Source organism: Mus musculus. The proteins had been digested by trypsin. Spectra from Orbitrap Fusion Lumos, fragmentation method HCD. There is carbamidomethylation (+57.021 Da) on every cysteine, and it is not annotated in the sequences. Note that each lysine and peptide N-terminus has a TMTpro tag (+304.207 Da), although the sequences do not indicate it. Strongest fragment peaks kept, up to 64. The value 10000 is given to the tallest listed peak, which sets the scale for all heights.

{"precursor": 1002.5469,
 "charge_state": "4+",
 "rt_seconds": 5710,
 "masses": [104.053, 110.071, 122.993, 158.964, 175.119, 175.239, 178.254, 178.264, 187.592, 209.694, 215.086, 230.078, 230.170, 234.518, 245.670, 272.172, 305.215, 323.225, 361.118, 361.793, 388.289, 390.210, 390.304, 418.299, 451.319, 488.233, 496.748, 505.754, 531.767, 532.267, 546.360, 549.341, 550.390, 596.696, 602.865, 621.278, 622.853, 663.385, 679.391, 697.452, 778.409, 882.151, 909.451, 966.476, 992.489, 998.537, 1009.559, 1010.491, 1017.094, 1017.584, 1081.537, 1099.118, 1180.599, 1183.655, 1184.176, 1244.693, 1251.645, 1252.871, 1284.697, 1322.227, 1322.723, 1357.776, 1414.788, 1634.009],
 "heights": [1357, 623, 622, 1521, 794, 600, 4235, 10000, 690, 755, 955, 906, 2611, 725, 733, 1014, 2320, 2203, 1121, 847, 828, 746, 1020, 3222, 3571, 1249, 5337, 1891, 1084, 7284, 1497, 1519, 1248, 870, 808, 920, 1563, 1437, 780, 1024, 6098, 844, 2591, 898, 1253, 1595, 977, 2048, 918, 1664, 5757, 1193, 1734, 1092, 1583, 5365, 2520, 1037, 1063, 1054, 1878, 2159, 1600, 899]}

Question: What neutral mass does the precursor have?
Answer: 4006.158 Da, which is the difference m/z − 1.00728 multiplied by 4.

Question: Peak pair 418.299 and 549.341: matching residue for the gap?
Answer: The peaks are 131.042 apart, matching methionine (M) with residue mass 131.040.

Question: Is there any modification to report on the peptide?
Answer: No modification to report.

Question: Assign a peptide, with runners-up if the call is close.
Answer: LMNDMTAVALNYGIYKQDLPNAEEKPR
Reliability: high

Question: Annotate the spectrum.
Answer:
- 175.119: y1
- 272.172: y2
- 1244.693: y8
- 622.853: y8++
- 1357.776: y9
- 679.391: y9++
- 1017.094: y12++
- 1183.655: y15++
- 1322.227: y17++
- 418.299: b1
- 549.341: b2
- 663.385: b3
- 778.409: b4
- 909.451: b5
- 1010.491: b6
- 1081.537: b7
- 1180.599: b8
- 1251.645: b9
- 992.489: b6-H2O
- 390.304: a1
- 361.118: internal-MND
- 104.053: imm(M)
- 305.215: cleaved tag
- 1322.723: y17++ isotope